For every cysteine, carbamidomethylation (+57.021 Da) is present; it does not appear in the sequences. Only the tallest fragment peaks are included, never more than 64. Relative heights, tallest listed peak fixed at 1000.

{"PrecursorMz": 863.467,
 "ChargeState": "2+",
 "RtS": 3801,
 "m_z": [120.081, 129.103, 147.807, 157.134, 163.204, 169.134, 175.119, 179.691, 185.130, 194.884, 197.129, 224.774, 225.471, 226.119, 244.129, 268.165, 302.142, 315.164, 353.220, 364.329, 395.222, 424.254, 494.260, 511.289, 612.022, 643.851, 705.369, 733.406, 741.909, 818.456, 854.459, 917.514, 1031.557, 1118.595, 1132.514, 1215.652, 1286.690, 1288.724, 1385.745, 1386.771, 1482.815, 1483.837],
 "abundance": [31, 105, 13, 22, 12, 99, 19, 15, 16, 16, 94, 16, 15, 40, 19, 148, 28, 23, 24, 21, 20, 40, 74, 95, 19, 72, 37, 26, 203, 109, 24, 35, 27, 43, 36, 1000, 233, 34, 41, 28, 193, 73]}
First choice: DKPVAPSNVLSMAQLR [confident]
Elemental formula: C74H128N22O23S
Calculated mass: 1724.9243 Da
Intensity explained: 81%
Taxon: Homo sapiens
Measured neutral mass: 1724.919 Da
Peak labels:
| m/z | ion |
|---|---|
| 169.13 | internal PV-28 |
| 175.12 | y1 |
| 197.13 | internal PV |
| 226.12 | b2-18 |
| 244.13 | b2 |
| 268.17 | internal PVA |
| 494.26 | b5-17 |
| 511.29 | b5 |
| 643.85 | y12(2+) |
| 705.37 | y6 |
| 733.41 | y14-17(2+) |
| 741.91 | y14(2+) |
| 818.46 | y7 |
| 854.46 | precursor-18(2+) |
| 917.51 | y8 |
| 1031.56 | y9 |
| 1118.60 | y10 |
| 1215.65 | y11 |
| 1286.69 | y12 |
| 1385.75 | y13 |
| 1482.82 | y14 |

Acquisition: The sample was taken from Homo sapiens. Experimental condition: strain: U2OS; treatment: hydroxyurea; time: 2 h; extract: His10-SUMO-2 conjugate purification (denaturing). Proteolytic enzyme: trypsin. Fragmentation = HCD.